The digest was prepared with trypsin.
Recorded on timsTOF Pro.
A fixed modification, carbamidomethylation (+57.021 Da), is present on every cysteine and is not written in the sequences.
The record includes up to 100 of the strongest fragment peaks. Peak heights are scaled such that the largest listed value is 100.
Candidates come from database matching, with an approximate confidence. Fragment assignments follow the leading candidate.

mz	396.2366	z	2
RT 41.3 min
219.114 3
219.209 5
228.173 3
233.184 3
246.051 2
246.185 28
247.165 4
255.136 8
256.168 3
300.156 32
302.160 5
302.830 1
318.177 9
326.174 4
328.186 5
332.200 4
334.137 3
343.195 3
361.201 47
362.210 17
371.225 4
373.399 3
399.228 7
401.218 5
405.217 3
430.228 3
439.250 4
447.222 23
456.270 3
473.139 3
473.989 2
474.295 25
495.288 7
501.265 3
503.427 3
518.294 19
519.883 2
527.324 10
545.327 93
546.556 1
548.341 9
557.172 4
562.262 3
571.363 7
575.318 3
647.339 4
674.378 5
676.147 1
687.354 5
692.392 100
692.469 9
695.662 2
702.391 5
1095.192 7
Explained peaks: y2 at 246.185 | y3 at 361.201 | y4 at 474.295 | y5 at 545.327 | y6 at 692.392 | b3 at 318.177 | y3-18 at 343.195 | y4-18 at 456.270 | y5-18 at 527.324 | y6-18 at 674.378 | int. AID at 300.156 | int. IDV at 328.186 | int. FAID at 447.222
Match: VFAIDVK
ID confidence: 0.99
Other contenders: n/a
Modified residues: none
Bonds covered: 5 of 6
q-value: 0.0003
Stretches of unproven order: V6-K7